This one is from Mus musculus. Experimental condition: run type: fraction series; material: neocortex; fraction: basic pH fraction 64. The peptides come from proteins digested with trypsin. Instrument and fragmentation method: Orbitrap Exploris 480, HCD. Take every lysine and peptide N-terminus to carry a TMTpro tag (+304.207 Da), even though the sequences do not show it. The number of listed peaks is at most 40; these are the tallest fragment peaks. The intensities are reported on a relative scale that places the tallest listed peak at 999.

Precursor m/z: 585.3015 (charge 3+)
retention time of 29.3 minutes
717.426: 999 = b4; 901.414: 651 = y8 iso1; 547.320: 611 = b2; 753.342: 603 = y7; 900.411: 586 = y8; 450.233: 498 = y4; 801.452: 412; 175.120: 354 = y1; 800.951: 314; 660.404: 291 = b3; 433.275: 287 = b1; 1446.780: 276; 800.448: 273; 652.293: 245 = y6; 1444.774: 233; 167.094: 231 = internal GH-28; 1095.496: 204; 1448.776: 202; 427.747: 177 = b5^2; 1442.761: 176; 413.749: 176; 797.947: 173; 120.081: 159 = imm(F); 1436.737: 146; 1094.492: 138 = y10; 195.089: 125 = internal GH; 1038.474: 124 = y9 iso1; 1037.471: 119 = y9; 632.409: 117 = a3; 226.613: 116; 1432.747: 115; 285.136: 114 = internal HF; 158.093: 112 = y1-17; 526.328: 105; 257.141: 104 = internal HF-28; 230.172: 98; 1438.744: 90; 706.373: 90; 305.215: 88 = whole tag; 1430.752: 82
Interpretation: QNLGHFTSDTSSR
Posterior probability: 99%
Also possible: -
Modified residues: only the fixed ones
Mass error: +6.3 ppm
Matched intensity: 67%
Bond coverage: 9 of 12
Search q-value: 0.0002
From protein: Tomoregulin-1 (Tmeff1, Q6PFE7)
Position in protein: 358-370
Precursor neutral mass: 1752.883 Da
Order not fixed by the main ion series: S8-D9, T10-S12